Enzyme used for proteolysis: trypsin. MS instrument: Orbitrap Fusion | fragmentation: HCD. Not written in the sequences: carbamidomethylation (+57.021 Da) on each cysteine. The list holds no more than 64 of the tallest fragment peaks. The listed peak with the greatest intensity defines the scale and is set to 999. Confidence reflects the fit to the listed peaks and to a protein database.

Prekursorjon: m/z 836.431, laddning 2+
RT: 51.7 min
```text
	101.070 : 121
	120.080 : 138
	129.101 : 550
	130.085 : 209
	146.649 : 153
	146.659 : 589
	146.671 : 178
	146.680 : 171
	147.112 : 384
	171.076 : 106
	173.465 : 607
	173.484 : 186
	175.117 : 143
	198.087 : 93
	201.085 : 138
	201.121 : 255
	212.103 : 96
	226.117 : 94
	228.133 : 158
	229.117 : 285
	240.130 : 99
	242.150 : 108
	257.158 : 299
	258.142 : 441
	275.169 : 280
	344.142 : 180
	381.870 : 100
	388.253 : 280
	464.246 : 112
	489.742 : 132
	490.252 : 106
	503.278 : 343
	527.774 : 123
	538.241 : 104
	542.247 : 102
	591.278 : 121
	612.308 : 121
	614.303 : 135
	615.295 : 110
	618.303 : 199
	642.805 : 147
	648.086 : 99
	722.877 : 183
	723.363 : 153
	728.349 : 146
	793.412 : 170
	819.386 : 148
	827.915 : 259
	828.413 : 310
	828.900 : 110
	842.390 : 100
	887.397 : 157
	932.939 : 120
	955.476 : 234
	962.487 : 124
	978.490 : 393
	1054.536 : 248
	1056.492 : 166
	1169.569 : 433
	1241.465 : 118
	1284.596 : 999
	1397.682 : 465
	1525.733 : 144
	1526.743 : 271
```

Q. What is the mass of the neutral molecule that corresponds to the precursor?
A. It comes to 1670.847 Da, via (m/z − 1.00728) × 2.

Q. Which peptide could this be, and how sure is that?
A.
1) VEVERDNLVDDLQK (secure, 99%)

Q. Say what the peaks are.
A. b11 1284.596, y1-H2O 129.101, b12 1397.682, y2-NH3 258.142, b10 1169.569, y1 147.112, y4 503.278, precursor-NH3++ isotope 828.413, y2-H2O 257.158, b2 229.117, y3 388.253, y2 275.169, precursor-NH3++ 827.915, a2 201.121, b9 1054.536, b8 955.476, y1-NH3 130.085, y5 618.303, internal DDL 344.142, internal NL 228.133, b11++ 642.805, b6 728.349, b13 1525.733, b9++ 527.774, imm(Q) 101.070, internal LQ 242.150, b7 842.390

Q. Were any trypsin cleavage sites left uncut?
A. 1, C-terminal to R5.

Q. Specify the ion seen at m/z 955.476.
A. The peak at m/z 955.476 is assigned to b8, which represents the first 8 residues (VEVERDNL), charge 1+.

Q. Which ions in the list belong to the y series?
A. y1, y2, y3, y4 and y5.

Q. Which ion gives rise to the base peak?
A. m/z 1284.596 = b11; the first 11 residues (VEVERDNLVDD), charge 1+.